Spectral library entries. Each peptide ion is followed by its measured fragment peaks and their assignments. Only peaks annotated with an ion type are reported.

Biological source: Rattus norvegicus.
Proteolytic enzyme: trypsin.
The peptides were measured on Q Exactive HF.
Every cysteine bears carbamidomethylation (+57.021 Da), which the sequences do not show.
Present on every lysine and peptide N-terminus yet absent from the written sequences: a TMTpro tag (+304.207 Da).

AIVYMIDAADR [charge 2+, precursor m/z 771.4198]
112.087	17	Imm-R-NH3
136.076	52	Imm-Y
158.092	33	y1-NH3
175.119	306	y1
273.119	35	y2-NH3
290.146	16	y2
305.214	38	intact tag
344.156	17	y3-NH3
348.256	54	a1
360.158	16	internal-MID
361.183	17	y3
376.251	162	b1
415.193	18	y4-NH3
432.220	451	y4
461.340	21	a2
489.335	121	b2
523.221	15	internal-YMID
530.220	19	y5-NH3
547.246	35	y5
560.408	14	a3
588.403	167	b3
660.331	25	y6
723.471	13	a4
751.467	166	b4
762.412	15	prec-H2O 2+
791.371	41	y7
854.511	12	a5
882.507	112	b5
954.433	95	y8
995.591	32	b6
1053.502	110	y9
1110.619	91	b7
1166.586	114	y10
1181.654	12	b8
1541.829	999	prec
Certainty: confident, 99%